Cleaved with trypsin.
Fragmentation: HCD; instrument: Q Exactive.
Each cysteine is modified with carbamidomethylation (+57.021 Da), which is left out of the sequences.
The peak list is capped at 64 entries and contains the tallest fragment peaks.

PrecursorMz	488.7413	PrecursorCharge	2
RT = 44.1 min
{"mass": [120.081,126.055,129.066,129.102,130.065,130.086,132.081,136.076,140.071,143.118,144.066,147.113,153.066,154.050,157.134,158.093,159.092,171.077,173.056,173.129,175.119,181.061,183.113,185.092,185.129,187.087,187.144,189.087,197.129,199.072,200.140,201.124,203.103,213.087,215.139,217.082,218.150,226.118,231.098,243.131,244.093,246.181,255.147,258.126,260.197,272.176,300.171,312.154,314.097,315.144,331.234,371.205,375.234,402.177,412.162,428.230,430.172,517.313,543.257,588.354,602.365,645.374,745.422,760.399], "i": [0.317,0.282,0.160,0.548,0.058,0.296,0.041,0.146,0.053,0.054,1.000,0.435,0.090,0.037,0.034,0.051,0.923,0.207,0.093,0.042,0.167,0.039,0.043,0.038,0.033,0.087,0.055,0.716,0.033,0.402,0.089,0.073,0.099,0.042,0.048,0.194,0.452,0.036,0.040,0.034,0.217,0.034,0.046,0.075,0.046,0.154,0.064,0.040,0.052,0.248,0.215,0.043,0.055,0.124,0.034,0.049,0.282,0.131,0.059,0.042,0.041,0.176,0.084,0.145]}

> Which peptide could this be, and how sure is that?
DTDGAWIAK
Confidence in the match: confident
Lower-ranked matches: nothing close

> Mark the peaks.
147.113 -> y1 +K, 218.150 -> y2 +A, 331.234 -> y3 +I, 517.313 -> y4 +W, 588.354 -> y5 +A, 645.374 -> y6 +G, 760.399 -> y7 +D, 217.082 -> b2 +DT, 129.102 -> y1-H2O, 130.086 -> y1-NH3, 200.140 -> y2-H2O, 201.124 -> y2-NH3, 199.072 -> b2-H2O, 314.097 -> b3-H2O, 189.087 -> a2, 129.066 -> internal GA, 157.134 -> internal IA-CO, 173.056 -> internal DG, 185.129 -> internal IA, 244.093 -> internal DGA, 258.126 -> internal AW, 272.176 -> internal WI-CO, 300.171 -> internal WI, 315.144 -> internal GAW, 428.230 -> internal GAWI, 430.172 -> internal DGAW, 159.092 -> imm W

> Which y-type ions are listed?
y1, y2, y3, y4, y5, y6 and y7.

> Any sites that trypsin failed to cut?
None present.

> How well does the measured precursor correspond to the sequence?
m/z (calc) = 488.7404; error = +1.9 ppm.